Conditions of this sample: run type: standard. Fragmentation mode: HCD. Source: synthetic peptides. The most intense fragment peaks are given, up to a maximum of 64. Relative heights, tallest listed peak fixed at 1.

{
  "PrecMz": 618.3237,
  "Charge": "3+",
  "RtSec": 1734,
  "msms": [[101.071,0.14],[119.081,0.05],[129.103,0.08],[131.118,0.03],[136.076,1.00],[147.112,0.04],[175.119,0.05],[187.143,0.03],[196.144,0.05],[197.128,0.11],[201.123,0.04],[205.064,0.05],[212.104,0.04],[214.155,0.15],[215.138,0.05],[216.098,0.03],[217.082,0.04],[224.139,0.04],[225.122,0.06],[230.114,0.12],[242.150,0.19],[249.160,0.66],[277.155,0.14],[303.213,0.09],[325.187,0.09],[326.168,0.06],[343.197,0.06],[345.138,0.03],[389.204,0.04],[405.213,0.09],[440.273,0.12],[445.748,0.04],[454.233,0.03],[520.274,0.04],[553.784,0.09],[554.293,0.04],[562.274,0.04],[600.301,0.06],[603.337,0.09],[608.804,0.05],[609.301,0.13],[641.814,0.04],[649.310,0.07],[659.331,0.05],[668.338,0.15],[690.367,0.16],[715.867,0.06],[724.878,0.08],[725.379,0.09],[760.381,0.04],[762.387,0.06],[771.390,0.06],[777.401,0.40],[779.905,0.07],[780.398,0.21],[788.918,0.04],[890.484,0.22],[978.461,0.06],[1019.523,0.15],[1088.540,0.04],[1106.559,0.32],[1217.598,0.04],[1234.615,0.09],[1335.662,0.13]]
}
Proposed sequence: YLQLTQSELSSYHRK, 0.99
Formula: C82H129N23O26 | Precursor error: +0.7 ppm | Backbone bonds with an ion: 13 of 14
Labelled peaks:
y1	147.112
y2	303.213
y3	440.273
y4	603.337
y5	690.367
y6	777.401
y6²⁺	389.204
y7	890.484
y7²⁺	445.748
y8	1019.523
y9	1106.559
y9²⁺	553.784
y10	1234.615
y11	1335.662
y11²⁺	668.338
y12²⁺	724.878
b2	277.155
b3	405.213
y1-H2O	129.103
y6-NH3	760.381
y9-H2O	1088.540
y10-NH3	1217.598
y10-H2O²⁺	608.804
y10-NH3²⁺	609.301
y11-H2O²⁺	659.331
y12-H2O²⁺	715.867
y13-H2O²⁺	779.905
y13-NH3²⁺	780.398
a2	249.160
internal LT-CO	187.143
internal LT-H2O	197.128
internal LS	201.123
internal TQ-H2O	212.104
internal LQ-CO	214.155
internal LT	215.138
internal QS	216.098
internal SE	217.082
internal TQ	230.114
internal LQ	242.150
internal QLT-H2O	325.187
internal QLT	343.197
internal QSE	345.138
Q immonium	101.071
Y immonium	136.076
y12²⁺ iso1	725.379